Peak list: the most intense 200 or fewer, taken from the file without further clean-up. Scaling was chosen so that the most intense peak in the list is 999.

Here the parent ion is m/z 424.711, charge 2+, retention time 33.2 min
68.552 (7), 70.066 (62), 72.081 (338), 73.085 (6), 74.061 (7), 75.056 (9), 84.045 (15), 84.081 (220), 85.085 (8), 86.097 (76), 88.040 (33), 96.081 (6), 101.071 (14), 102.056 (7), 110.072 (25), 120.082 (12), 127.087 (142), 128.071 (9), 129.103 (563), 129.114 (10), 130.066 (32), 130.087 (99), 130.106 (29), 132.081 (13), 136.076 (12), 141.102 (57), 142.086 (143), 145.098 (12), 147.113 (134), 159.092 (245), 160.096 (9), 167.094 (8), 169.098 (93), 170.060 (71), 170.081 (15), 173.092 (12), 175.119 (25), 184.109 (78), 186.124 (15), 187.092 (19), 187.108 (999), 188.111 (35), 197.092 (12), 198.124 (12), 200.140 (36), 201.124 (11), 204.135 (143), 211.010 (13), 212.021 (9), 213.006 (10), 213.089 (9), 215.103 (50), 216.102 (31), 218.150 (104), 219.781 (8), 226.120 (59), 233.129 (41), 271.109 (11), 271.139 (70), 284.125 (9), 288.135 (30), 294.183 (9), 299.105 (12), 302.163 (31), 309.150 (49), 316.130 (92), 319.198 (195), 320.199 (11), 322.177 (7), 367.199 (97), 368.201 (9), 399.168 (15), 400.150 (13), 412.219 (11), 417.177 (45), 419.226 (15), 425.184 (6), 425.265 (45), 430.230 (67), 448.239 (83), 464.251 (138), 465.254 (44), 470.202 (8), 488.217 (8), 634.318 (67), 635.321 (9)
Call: DVWETAK
Confidence: confident
Next best: none
Chemical formula: C38H57N9O13
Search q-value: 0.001
Order taken from the database: none
Peak annotations: 187.11 a2, 129.10 y1-H2O, 72.08 imm V, 159.09 imm W, 84.08 imm K-NH3, 319.20 y3, 147.11 y1, 218.15 y2, 130.09 y1-NH3, 367.20 y6²⁺, 316.13 int(WE), 448.24 y4, 430.23 y4-H2O, 634.32 y5, 215.10 b2, 309.15 y5-NH3²⁺, 417.18 int(WET), 200.14 y2-H2O, 188.11 a2 isotope, 88.04 a1, 288.14 int(WE-CO), 84.05 imm E-H2O, 399.17 int(WET-H2O), 145.10 int(TA-CO), 197.09 b2-H2O, 173.09 int(TA), 201.12 y2-NH3, 320.20 y3 isotope, 635.32 y5 isotope, 160.10 imm W isotope, 85.09 imm K-NH3 isotope, 488.22 int(WETA), 102.06 imm E, 74.06 imm T, 73.09 imm V isotope

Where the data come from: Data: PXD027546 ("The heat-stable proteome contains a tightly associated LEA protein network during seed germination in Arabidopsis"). The sample originates from Arabidopsis thaliana. Sample conditions: strain: Col-0; genotype: wild type; extract: heat-stable protein fraction. The protease here was trypsin. The instrument was Q Exactive HF, and the fragmentation method was HCD.